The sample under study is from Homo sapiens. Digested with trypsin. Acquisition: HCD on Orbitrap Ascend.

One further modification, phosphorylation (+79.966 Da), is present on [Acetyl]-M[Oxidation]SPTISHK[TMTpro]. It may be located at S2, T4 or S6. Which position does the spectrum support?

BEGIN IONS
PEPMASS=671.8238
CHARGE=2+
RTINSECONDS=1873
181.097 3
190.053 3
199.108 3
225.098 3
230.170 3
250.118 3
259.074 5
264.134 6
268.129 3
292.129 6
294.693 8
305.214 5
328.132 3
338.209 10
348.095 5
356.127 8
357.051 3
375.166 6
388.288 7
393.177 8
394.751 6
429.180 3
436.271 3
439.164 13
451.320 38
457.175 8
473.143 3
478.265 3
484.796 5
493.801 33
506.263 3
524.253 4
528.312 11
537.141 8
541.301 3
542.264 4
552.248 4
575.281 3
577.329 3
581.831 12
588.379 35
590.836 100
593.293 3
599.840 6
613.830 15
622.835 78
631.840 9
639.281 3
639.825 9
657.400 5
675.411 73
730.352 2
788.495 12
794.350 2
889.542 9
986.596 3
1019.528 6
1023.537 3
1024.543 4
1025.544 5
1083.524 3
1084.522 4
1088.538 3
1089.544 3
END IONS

So it is S2: [Acetyl]-M[Oxidation]S[Phospho]PTISHK[TMTpro]. With the modification on S2 there is a fit to y6++ at 493.801, y5 at 889.542 and y6 at 986.596; with it on T4 there is not. Modification at S2 explains y6++ at 493.801, y3 at 675.411 and y4 at 788.495; modification at S6 does not.

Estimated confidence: 0.99
Peak identities:
181.097	PT-H2O internal
190.053	b1
199.108	PT internal
225.098	SH internal
259.074	b2-H3PO4
305.214	intact tag
356.127	b3-H3PO4
357.051	b2
394.751	y4++
436.271	y5-H2O++
451.320	y1
457.175	b4-H3PO4
484.796	y6-H2O++
493.801	y6++
528.312	y7-H3PO4++
537.141	b4-H2O
588.379	y2
622.835	prec-H3PO4++
639.825	prec-CH4SO++
657.400	y3-H2O
675.411	y3
788.495	y4
794.350	b7-H3PO4
889.542	y5
986.596	y6